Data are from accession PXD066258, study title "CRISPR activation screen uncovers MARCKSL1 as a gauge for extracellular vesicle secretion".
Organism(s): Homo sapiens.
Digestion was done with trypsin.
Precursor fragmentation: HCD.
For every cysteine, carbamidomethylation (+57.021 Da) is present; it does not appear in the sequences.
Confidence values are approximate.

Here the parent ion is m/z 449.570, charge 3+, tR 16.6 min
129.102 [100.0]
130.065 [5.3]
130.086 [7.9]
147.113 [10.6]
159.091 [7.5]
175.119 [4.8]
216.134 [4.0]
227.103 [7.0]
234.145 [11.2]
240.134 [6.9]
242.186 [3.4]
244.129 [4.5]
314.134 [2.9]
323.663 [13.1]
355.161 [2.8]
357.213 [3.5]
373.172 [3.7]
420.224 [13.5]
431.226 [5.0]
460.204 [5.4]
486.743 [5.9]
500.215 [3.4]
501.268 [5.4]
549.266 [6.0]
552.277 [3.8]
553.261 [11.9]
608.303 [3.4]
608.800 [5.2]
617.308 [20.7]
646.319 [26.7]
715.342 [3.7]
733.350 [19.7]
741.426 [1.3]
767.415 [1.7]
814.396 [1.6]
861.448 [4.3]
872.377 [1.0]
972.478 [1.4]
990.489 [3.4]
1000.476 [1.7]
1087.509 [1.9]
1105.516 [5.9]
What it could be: {"IKDEKSPEWSK": "almost certain, 99%"}
Chemical formula: C60H95N15O20 | Share of listed intensity explained: 92% | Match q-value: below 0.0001 | Protein match: Cytoskeleton-associated protein 5 (CKAP5, Q14008) | Species: Homo sapiens
Assigned peaks: 129.102 -> y1-H2O+, 130.086 -> y1-NH3+, 147.113 -> y1+, 159.091 -> immonium W, 216.134 -> y2-H2O+, 227.103 -> int(PE), 234.145 -> y2+, 242.186 -> b2+, 244.129 -> int(KD), 314.134 -> int(SPE), 323.663 -> y5++, 355.161 -> int(KDE-H2O), 357.213 -> b3+, 373.172 -> int(KDE), 420.224 -> y3+, 431.226 -> y7++, 460.204 -> int(DEKS), 486.743 -> y8-H2O++, 500.215 -> int(SPEW), 501.268 -> int(KDEK), 549.266 -> y4+, 553.261 -> y9++, 608.303 -> y10-H2O++, 608.800 -> y10-NH3++, 617.308 -> y10++, 646.319 -> y5+, 715.342 -> y6-H2O+, 733.350 -> y6+, 861.448 -> y7+, 972.478 -> y8-H2O+, 990.489 -> y8+, 1087.509 -> y9-H2O+, 1105.516 -> y9+